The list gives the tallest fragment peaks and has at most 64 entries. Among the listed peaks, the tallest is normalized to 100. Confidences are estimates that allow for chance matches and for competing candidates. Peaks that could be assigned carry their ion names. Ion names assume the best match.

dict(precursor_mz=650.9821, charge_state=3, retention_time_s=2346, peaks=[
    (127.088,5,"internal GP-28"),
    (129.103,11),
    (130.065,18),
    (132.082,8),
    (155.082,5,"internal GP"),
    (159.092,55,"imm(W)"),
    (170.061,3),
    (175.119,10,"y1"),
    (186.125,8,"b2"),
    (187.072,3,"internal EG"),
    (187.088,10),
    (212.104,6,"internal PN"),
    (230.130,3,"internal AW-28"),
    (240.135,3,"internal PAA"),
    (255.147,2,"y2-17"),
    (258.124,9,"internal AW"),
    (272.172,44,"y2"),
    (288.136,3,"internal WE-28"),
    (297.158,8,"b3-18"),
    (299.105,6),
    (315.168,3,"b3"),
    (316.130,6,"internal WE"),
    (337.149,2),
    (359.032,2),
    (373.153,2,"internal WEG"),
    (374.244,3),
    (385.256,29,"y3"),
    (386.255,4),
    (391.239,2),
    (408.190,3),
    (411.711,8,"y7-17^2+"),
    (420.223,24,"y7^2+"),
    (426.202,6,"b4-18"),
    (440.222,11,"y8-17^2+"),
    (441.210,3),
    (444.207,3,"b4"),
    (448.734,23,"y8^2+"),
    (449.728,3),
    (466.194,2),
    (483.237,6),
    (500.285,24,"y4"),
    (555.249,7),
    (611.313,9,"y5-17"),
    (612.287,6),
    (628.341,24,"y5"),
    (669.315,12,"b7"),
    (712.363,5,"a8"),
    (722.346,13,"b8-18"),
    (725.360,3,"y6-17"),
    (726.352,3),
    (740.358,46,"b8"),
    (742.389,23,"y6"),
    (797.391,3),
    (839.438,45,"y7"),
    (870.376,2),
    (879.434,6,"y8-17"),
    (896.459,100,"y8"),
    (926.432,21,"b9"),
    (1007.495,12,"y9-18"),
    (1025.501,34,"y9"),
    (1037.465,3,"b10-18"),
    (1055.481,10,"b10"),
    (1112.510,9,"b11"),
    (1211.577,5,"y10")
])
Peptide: GKEEGPAAWEGPNQDLPR (prob. 99%)
Mods: none; Error: +0.7 ppm; Backbone bonds with an ion: 14 of 17; Residues whose order the peaks leave open: G1-K2, G5-A7

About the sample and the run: The sample comes from Homo sapiens. Fragmentation: HCD.